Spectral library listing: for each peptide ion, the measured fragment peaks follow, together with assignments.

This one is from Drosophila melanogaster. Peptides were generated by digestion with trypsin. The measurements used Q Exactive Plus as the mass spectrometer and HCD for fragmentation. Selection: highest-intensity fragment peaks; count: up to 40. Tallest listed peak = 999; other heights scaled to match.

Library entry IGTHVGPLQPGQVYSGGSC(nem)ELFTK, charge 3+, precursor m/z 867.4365
1697.787 (105) = y15
1415.651 (192) = y12
1316.585 (640) = y11
1284.709 (93) = b13
1185.641 (120) = b12
1172.536 (97)
1153.520 (529) = y10
1066.488 (352) = y9
1059.453 (120)
1057.582 (63) = b11
1009.466 (106) = y8
988.982 (104)
952.443 (50) = y7
946.368 (116)
922.627 (45)
903.506 (999) = b9
885.495 (46) = b9-H2O
875.511 (49) = a9
851.441 (56)
849.397 (348) = y15++
840.887 (86) = y15-NH3++
792.478 (53)
790.423 (84)
775.447 (147) = b8
724.388 (47) = b14++
709.473 (56)
642.858 (191) = b13++
593.323 (195) = b12++
565.310 (59) = b6
545.273 (60) = int. PGQVY
537.807 (56)
529.294 (47) = b11++
508.285 (106) = b5
452.256 (65) = b9++
395.229 (63) = y3
382.209 (166) = int. PGQV
354.214 (91)
283.140 (425) = int. QPG
255.145 (47)
248.161 (67) = y2
Posterior probability: 0.99

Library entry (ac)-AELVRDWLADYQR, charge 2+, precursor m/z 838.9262
1502.727 (85) = b12
1211.605 (676) = b10
1205.572 (72) = y9-NH3
1164.620 (61)
1096.586 (64) = b9
1066.495 (79) = y8
1025.539 (70) = b8
978.540 (55)
951.469 (282) = y7
850.479 (47)
830.413 (125) = precursor-NH3++
829.911 (75) = precursor-H2O++
742.448 (84)
726.378 (274) = b6
720.407 (66)
717.878 (250) = y11++
687.880 (94)
663.862 (63)
652.305 (87) = y5
649.865 (49)
611.351 (58) = b5
607.321 (94)
466.241 (999) = y3
455.251 (45) = b4
356.182 (141) = b3
344.197 (60)
334.140 (63)
328.187 (61) = a3
314.171 (69)
286.153 (48) = y2-NH3
243.098 (82) = b2
235.108 (52)
211.144 (55)
201.123 (53)
185.128 (64) = int. LA
183.149 (91)
175.119 (270) = y1
136.076 (150) = Y immonium
129.102 (50)
120.081 (186)
Posterior probability: 0.99

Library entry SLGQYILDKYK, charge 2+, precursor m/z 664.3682
1127.610 (364) = y9
968.453 (148)
942.530 (356) = y7
904.457 (74)
867.407 (203)
866.403 (117)
780.378 (171)
779.469 (233) = y6
779.375 (101)
716.376 (75)
666.385 (215) = y5
593.307 (159)
564.309 (485) = y9++
556.826 (150)
553.298 (122) = y4
529.310 (78)
516.263 (76)
459.224 (245)
441.213 (80)
438.271 (157) = y3
386.203 (85) = b4
358.176 (169)
349.150 (77) = int. GQY
330.181 (84)
310.177 (101) = y2
304.114 (88)
275.171 (109)
207.113 (105)
201.124 (528) = b2
186.087 (161) = int. GQ
175.119 (77)
173.129 (999) = a2
171.077 (74)
155.127 (90)
147.113 (147) = y1
137.117 (232)
136.076 (107) = Y immonium
130.087 (81) = y1-NH3
129.103 (207) = y1-H2O
120.081 (169)
Posterior probability: 0.99

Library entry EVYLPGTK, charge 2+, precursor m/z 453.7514
678.383 (255) = y6
515.319 (125) = y5
497.309 (25) = y5-H2O
437.249 (10)
402.235 (999) = y4
384.224 (74) = y4-H2O
374.171 (142) = b3-H2O
346.177 (32)
339.695 (20) = y6++
305.182 (56) = y3
277.155 (64) = int. YL
274.140 (13)
256.129 (58) = int. PGT
249.160 (132) = y5-H2O++
248.161 (44) = y2
235.144 (10)
230.150 (26) = y2-H2O
229.118 (86) = b2
226.165 (44)
211.108 (62) = b2-H2O
201.622 (27) = y4++
201.124 (361) = a2
183.113 (244)
155.127 (28)
147.113 (23) = y1
137.117 (10)
136.076 (505) = Y immonium
129.103 (35) = y1-H2O
120.081 (13)
102.055 (33) = a1
97.241 (18)
86.097 (424) = L/I immonium
84.081 (16) = K-NH3 immonium
84.045 (25) = E-H2O immonium
75.375 (17)
72.082 (56) = V immonium
70.066 (41) = P immonium
70.064 (10)
63.581 (78)
63.580 (16)
Posterior probability: 0.99